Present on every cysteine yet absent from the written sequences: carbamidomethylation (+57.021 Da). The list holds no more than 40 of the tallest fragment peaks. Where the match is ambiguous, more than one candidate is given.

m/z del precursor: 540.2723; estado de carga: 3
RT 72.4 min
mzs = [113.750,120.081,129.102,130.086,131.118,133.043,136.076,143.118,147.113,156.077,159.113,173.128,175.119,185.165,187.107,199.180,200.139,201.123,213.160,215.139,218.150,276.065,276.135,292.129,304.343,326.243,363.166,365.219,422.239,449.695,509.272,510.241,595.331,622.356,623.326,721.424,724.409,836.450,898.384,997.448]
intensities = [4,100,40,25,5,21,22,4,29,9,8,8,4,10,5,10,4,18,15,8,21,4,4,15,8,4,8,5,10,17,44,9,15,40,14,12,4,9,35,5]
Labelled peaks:
m/z 120.081: imm(F)
m/z 129.102: y1-H2O
m/z 130.086: y1-NH3
m/z 133.043: imm(C(cam))
m/z 147.113: y1
m/z 185.165: int(VI-CO)
m/z 200.139: y2-H2O
m/z 201.123: y2-NH3
m/z 213.160: int(VI)
m/z 218.150: y2
m/z 276.065: int(CD)
m/z 276.135: int(GFA)
m/z 292.129: int(SGF)
m/z 363.166: int(SGFA)
m/z 365.219: y3
m/z 422.239: y4
m/z 449.695: b7^2+
m/z 509.272: y5
m/z 510.241: b4
m/z 595.331: a5
m/z 622.356: y6
m/z 623.326: b5
m/z 721.424: y7
m/z 836.450: y8
m/z 898.384: b7
m/z 997.448: b8
First choice: HRESLCDVISGFAK
Match confidence: 99%
Alternatives: none
Mods: only the fixed ones; Chemical formula: C69H111N21O22S; Calculated monoisotopic mass: 1617.7933 Da; Intensity explained: 84%; Backbone bonds with an ion: 10 of 13; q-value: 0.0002; Observed mass: 1617.795 Da; Residues the ladder does not order: H1-S4

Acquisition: For digestion, trypsin was used. Measurements were performed with Q Exactive as the instrument.